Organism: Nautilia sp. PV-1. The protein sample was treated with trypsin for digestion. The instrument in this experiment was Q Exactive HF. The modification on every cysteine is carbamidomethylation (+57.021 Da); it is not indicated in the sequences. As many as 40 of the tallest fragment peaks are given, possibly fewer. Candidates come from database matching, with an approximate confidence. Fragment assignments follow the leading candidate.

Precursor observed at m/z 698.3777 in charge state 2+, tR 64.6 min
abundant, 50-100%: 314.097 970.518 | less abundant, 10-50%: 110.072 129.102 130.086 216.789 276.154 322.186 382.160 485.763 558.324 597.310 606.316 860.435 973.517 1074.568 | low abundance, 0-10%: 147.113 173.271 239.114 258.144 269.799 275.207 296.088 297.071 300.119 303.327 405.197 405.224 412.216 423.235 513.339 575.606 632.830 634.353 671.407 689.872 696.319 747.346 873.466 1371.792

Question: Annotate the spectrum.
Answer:
- 597.310: y10-H2O++
- 110.072: immonium H
- 322.186: b3
- 1074.568: y9
- 606.316: y10++
- 860.435: y7
- 973.517: y8
- 276.154: y2
- 129.102: y1-H2O
- 130.086: y1-NH3
- 747.346: y6
- 258.144: y2-H2O
- 405.224: b4-H2O
- 147.113: y1
- 423.235: b4
- 239.114: internal HT
- 632.830: y11-H2O++
- 405.197: y3

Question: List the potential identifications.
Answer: LAHTIIENVEEK
Probability: 99%
Alternatives: n/a

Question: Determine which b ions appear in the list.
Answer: b3 and b4.

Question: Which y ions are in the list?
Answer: y1, y2, y3, y6, y7, y8, y9 and y10.